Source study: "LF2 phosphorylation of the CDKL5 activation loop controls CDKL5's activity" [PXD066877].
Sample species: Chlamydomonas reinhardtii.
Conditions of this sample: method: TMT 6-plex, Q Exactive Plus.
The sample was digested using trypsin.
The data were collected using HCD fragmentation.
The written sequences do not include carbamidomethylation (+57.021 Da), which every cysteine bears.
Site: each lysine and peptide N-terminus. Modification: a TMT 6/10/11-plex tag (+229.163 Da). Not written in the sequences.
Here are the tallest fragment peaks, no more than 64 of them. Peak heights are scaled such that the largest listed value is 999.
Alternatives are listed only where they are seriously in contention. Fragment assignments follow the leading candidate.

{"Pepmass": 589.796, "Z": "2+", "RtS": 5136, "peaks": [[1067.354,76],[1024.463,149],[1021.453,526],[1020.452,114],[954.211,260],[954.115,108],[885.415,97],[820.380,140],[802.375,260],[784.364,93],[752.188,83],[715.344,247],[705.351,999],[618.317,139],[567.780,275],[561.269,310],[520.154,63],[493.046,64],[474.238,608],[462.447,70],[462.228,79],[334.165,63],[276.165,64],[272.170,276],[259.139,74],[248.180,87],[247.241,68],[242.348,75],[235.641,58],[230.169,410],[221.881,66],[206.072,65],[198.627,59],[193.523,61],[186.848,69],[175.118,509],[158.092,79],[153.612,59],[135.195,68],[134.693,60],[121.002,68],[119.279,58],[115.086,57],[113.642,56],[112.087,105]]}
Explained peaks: 175.118 [y1], 276.165 [y2], 618.317 [y6], 705.351 [y7], 820.380 [y8], 474.238 [b2], 561.269 [b3], 715.344 [b5], 802.375 [b6], 158.092 [y1-NH3], 259.139 [y2-NH3], 784.364 [b6-H2O], 885.415 [b7-H2O], 112.087 [immonium R-NH3], 230.169 [cleaved tag]
Top candidate: EDSPGSTTR
Probability correct: 0.99
Calculated mass: 1177.5778 Da
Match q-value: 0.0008
Protein match: RIB72 protein (CHLRE_02g091700v5, Q8LKK4)
Protein positions: 229-237
Protein's organism: Chlamydomonas reinhardtii
Observed mass: 1177.577 Da